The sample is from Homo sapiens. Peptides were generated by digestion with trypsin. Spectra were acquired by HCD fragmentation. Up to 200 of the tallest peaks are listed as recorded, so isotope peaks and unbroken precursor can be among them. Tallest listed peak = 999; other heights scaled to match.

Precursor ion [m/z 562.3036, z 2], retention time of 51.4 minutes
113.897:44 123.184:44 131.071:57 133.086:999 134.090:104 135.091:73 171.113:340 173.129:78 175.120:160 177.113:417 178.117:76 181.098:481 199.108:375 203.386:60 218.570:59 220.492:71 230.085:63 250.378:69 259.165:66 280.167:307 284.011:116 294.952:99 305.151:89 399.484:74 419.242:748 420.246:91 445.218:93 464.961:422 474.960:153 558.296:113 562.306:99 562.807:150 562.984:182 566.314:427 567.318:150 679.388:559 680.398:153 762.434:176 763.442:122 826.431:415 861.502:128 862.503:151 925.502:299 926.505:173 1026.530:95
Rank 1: PTVM[Oxidation]LFPFR (0.99)
PTMs: oxidation on M4
Intensity explained: 59%
Bonds covered: 6 of 8
From protein: TERF1-interacting nuclear factor 2 (TINF2, Q9BSI4)
Residues: 283-291
Species: Homo sapiens
Neutral mass: 1122.593 Da
Residues the ladder does not order: P1-T2, P7-F8
Ion assignments: 171.113 a2, 175.120 y1, 181.098 b2-H2O, 199.108 b2, 280.167 b3-H2O, 419.242 y3, 420.246 y3 13C, 445.218 b4, 558.296 b5, 562.306 prec^2+, 566.314 y4, 567.318 y4 13C, 679.388 y5, 680.398 y5 13C, 762.434 y6-CH4SO, 763.442 y6-CH4SO 13C, 826.431 y6, 861.502 y7-CH4SO, 925.502 y7, 926.505 y7 13C